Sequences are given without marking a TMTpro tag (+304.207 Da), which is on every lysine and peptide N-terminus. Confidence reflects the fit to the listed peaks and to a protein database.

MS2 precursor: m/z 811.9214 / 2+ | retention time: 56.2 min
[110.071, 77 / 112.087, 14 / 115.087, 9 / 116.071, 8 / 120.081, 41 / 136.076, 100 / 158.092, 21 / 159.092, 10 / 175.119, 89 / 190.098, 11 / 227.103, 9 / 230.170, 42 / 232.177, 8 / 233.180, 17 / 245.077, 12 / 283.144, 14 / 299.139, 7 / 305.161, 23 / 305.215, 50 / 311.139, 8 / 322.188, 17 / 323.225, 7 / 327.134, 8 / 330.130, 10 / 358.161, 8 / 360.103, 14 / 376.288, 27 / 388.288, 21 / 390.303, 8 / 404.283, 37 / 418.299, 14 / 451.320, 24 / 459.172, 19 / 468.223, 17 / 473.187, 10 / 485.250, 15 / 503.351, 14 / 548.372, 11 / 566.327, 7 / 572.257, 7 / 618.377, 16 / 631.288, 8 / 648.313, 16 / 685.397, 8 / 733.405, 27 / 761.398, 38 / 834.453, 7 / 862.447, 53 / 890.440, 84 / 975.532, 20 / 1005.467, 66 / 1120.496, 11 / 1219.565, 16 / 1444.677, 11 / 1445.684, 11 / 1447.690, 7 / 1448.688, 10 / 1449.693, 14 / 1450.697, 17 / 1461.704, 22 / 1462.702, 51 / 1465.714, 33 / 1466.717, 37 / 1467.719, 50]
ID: VVDDEIYYFR [0.99]
Modified residues: only the fixed ones; Elemental formula: C70[13C]7H112N14[15N]2O22; Monoisotopic mass: 1621.8313 Da; Share of listed intensity explained: 63%; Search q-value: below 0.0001; Protein: Protein polybromo-1 (PBRM1, Q86U86); Protein positions: 1283-1292; Precursor neutral mass: 1621.828 Da
Fragment matches: 112.087 (imm(R-NH3)) | 120.081 (imm(F)) | 136.076 (imm(Y)) | 158.092 (y1-NH3) | 175.119 (y1) | 245.077 (int(DE)) | 283.144 (int(YF-CO)) | 299.139 (int(YY-CO)) | 305.161 (y2-NH3) | 305.215 (intact tag) | 311.139 (int(YF)) | 322.188 (y2) | 327.134 (int(YY)) | 330.130 (int(VDD)) | 358.161 (int(DEI)) | 360.103 (int(DDE)) | 376.288 (a1) | 404.283 (b1) | 459.172 (int(VDDE)) | 468.223 (y3-NH3) | 473.187 (int(DDEI)) | 485.250 (y3) | 503.351 (b2) | 618.377 (b3) | 631.288 (y4-NH3) | 648.313 (y4) | 733.405 (b4) | 761.398 (y5) | 834.453 (a5) | 862.447 (b5) | 890.440 (y6) | 975.532 (b6) | 1005.467 (y7) | 1120.496 (y8) | 1219.565 (y9)

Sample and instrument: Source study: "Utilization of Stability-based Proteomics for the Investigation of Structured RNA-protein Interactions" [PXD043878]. This sample is of Homo sapiens origin. The sample: strain: LNCaP; material: nuclear lysate. Peptides were produced with trypsin as the protease. Instrument and fragmentation method: Orbitrap Exploris 480, HCD.